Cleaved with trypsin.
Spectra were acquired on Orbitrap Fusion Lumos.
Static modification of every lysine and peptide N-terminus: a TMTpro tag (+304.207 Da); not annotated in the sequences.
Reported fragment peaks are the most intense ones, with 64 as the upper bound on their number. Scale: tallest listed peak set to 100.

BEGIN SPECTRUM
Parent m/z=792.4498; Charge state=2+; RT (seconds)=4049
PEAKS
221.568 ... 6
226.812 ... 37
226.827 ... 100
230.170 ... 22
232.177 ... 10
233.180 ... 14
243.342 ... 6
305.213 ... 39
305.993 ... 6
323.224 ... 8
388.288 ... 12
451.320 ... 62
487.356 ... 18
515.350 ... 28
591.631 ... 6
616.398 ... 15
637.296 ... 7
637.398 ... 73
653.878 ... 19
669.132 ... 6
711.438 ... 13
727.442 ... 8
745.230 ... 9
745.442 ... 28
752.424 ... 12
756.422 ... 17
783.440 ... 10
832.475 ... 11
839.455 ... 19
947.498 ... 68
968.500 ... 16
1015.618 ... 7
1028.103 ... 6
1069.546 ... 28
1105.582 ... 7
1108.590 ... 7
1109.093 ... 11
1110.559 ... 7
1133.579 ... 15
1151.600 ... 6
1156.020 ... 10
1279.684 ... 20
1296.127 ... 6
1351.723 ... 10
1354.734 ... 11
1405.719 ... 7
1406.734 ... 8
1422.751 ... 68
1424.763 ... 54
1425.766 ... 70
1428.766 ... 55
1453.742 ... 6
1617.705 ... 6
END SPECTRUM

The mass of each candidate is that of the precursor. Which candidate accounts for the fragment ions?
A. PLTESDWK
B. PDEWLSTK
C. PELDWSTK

Choice A, PLTESDWK. The b and y ion matches total 12 for A, 2 for B and 2 for C.

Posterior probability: 99%
Fragment ions: 305.213: intact tag, 451.320: y1, 487.356: a2, 515.350: b2, 616.398: b3, 637.398: y2, 745.442: b4, 752.424: y3, 783.440: parent-H2O^2, 832.475: b5, 839.455: y4, 947.498: b6, 968.500: y5, 1069.546: y6, 1105.582: a7, 1133.579: b7